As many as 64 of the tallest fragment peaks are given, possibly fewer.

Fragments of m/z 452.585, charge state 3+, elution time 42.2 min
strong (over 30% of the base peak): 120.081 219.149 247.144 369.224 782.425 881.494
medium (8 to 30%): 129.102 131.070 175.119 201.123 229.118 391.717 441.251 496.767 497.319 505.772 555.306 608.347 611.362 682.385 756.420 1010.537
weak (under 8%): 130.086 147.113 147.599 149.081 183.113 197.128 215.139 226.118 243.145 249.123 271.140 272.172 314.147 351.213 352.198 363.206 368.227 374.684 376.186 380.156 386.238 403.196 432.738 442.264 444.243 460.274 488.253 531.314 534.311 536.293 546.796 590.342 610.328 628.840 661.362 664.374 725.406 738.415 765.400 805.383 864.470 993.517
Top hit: VFVEVGNNKPPR
Match probability: 99%
Modifications: none
Molecular formula: C61H98N18O17
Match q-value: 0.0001
Precursor neutral mass: 1354.733 Da
Order not fixed by the main ion series: none
Marked peaks: {"120.081": "imm. F", "219.149": "a2", "369.224": "y3", "782.425": "y7", "247.144": "b2", "881.494": "y8", "229.118": "int(VE)", "201.123": "int(VE-CO)", "441.251": "y8^2", "555.306": "y10^2", "505.772": "y9^2", "1010.537": "y9", "391.717": "y7^2", "496.767": "y9-H2O^2", "175.119": "y1", "611.362": "y5", "497.319": "y4", "765.400": "y7-NH3", "725.406": "y6", "272.172": "y2", "376.186": "int(FVE)", "628.840": "y11^2", "352.198": "y3-NH3", "363.206": "y6^2", "864.470": "y8-NH3", "546.796": "y10-NH3^2", "993.517": "y9-NH3", "432.738": "y8-NH3^2", "243.145": "int(NK)", "271.140": "int(VGN)", "351.213": "y3-H2O"}

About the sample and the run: Species of origin: Marchantia polymorpha. Enzymatic digestion was performed using trypsin. The spectra come from Orbitrap Exploris 480, and fragmentation was by HCD.